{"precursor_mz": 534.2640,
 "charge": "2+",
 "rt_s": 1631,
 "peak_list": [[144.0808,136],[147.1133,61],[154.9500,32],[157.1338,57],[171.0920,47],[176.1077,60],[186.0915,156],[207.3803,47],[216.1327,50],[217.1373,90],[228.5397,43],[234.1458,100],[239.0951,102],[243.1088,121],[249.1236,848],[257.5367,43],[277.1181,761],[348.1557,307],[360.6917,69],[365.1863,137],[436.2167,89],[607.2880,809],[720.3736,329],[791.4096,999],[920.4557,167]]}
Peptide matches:
1. FEAIGNAMSK [very strong, 99%]
Modifications: none | Calculated mass: 1066.5117 Da | Explained intensity: 84% | Backbone bonds with an ion: 7 of 9 | Protein: Probable alpha,alpha-trehalose-phosphate synthase [UDP-forming] 7 (TPS7, Q9LMI0) | Location: 786-795 | Protein's organism: Arabidopsis thaliana | Measured neutral mass: 1066.513 Da | Peptide ends: one end was not made by the enzyme
Explained peaks: y1 at 147.1133, y2-18 at 216.1327, y2 at 234.1458, internal GNA at 243.1088, a2 at 249.1236, b2 at 277.1181, b3 at 348.1557, y7^2 at 360.6917, y3 at 365.1863, y6 at 607.2880, y7 at 720.3736, y8 at 791.4096, y9 at 920.4557

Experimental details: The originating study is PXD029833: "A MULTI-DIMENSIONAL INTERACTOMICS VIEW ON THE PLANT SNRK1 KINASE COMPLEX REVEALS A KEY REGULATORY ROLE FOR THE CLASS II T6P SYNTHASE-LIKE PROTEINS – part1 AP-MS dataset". The material is from Arabidopsis thaliana. Proteolysis: trypsin.